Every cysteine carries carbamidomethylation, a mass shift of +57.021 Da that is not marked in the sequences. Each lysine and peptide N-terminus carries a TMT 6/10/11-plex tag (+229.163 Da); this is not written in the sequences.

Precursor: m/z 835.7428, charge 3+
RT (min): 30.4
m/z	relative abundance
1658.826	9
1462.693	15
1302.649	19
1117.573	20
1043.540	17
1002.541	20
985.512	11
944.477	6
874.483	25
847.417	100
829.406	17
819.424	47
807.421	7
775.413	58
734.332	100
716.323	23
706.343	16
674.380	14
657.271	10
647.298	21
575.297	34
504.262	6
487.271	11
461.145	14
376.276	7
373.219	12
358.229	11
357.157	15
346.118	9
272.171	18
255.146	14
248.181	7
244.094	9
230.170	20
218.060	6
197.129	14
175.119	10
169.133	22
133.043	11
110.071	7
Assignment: QECSIPVCGQDQVTVAMTPR (very high, 99%)
Bond coverage: 17 of 19
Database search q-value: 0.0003
Source protein: Prothrombin (F2, P00734)
Location: 179-198
Taxon: Homo sapiens
Measured neutral mass: 2504.207 Da
Fragment ions: 175.119 (y1); 272.171 (y2); 373.219 (y3); 504.262 (y4); 575.297 (y5); 775.413 (y7); 874.483 (y8); 1002.541 (y9); 1117.573 (y10); 1302.649 (y12); 358.229 (b1); 487.271 (b2); 647.298 (b3); 734.332 (b4); 847.417 (b5); 944.477 (b6); 1043.540 (b7); 255.146 (y2-NH3); 985.512 (y9-NH3); 716.323 (b4-H2O); 829.406 (b5-H2O); 706.343 (a4); 819.424 (a5); 169.133 (int PV-CO); 197.129 (int PV); 218.060 (int CG); 244.094 (int QD); 346.118 (int CGQ); 357.157 (int PVC); 461.145 (int CGQD); 657.271 (int PVCGQD); 133.043 (Imm-C(cam)); 230.170 (whole tag)

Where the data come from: Species of origin: Homo sapiens. Sample conditions: material: vitreous humor. The proteins had been digested by trypsin. Mass spectrometer: Orbitrap Exploris 480. Fragmentation method: HCD.